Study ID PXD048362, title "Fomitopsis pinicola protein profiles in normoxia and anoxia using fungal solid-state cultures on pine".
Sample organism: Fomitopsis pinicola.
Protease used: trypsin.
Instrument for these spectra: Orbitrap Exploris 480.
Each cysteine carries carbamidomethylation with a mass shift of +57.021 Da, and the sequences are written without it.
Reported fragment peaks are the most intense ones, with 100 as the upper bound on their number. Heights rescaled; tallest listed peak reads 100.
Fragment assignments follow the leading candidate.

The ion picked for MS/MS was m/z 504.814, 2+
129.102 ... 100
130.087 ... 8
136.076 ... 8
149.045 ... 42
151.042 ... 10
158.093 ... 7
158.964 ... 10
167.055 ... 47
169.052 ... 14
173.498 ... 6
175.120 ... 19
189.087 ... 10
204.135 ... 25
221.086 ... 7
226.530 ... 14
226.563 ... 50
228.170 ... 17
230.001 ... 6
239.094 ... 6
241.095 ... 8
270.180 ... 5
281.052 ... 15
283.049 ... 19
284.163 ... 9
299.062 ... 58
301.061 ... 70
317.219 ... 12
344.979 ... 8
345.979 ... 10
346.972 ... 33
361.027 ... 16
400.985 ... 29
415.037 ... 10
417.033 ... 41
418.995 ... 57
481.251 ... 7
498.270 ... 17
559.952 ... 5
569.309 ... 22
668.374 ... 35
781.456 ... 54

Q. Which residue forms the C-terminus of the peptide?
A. That is arginine (R).

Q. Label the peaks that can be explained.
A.
- y1-NH3, 158.093
- y1, 175.120
- b2, 228.170
- y4, 498.270
- y5, 569.309
- y6, 668.374
- y7, 781.456

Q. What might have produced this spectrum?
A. VKIVAPPER, high

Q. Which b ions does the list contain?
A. b2.

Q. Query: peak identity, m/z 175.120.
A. Ion: y1. m/z: 175.120. Corresponds to the last residue (R), charge 1+.

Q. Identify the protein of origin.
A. Actin 1 (DAEQUDRAFT_733519, A0A165KXH3, Daedalea quercina), residues 327 to 335 (other genes whose proteins hold it: 1).

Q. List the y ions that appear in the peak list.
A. y1, y4, y5, y6 and y7.